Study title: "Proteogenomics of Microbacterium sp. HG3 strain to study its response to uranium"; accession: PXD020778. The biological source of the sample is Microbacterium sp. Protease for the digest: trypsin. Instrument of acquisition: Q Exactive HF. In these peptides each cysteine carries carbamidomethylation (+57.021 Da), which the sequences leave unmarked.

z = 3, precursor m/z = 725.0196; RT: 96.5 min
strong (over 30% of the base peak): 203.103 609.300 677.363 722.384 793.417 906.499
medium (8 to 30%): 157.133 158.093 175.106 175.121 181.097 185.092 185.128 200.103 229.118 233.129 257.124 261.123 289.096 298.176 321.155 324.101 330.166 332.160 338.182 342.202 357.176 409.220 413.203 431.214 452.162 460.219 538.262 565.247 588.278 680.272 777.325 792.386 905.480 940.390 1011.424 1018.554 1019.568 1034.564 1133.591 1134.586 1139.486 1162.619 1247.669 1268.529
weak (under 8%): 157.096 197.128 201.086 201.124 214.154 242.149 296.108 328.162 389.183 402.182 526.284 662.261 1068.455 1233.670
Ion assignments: 175.121 (y1+ +R), 338.182 (y2+ +Y), 409.220 (y3+ +A), 538.262 (y4+ +E), 609.300 (y5+ +A), 722.384 (y6+ +L), 793.417 (y7+ +A), 906.499 (y8+ +L), 1034.564 (y9+ +Q), 1162.619 (y11+ +GA), 1233.670 (y12+ +A), 324.101 (b2+ +YC), 452.162 (b3+ +Q), 565.247 (b4+ +L), 680.272 (b5+ +D), 777.325 (b6+ +P), 940.390 (b7+ +Y), 1011.424 (b8+ +A), 1068.455 (b9+ +G), 1139.486 (b10+ +A), 158.093 (y1-NH3+), 321.155 (y2-NH3+), 261.123 (y4-NH3++), 662.261 (b5-H2O+), 296.108 (a2+), 157.133 (internal LA-CO), 185.128 (internal LA), 200.103 (internal AQ), 201.086 (internal AE), 201.124 (internal LD-CO), 214.154 (internal QL-CO), 229.118 (internal LD), 242.149 (internal QL), 257.124 (internal GAQ), 289.096 (internal CQ), 328.162 (internal AGAQ), 332.160 (internal PYA), 357.176 (internal QLD), 389.183 (internal PYAG), 402.182 (internal CQL), 460.219 (internal PYAGA), 588.278 (internal PYAGAQ)
Proposed peptide: YCQLDPYAGAQLALAEAYR
Match probability: 99%
Runners-up: nothing close
Modified residues: only the fixed ones; Molecular formula: C97H145N25O30S; Calculated monoisotopic mass: 2172.0310 Da; Bond coverage: 17 of 18; Residues whose order the peaks leave open: Y1-C2
Another precursor seems to contribute: TTLDLLDPELYR, charge 2, m/z 724.89; its peaks: 203.103 (b2+), 431.214 (b4+), 677.363 (y5+), 792.386 (y6+), 905.480 (y7+), 1018.554 (y8+), 1133.591 (y9+)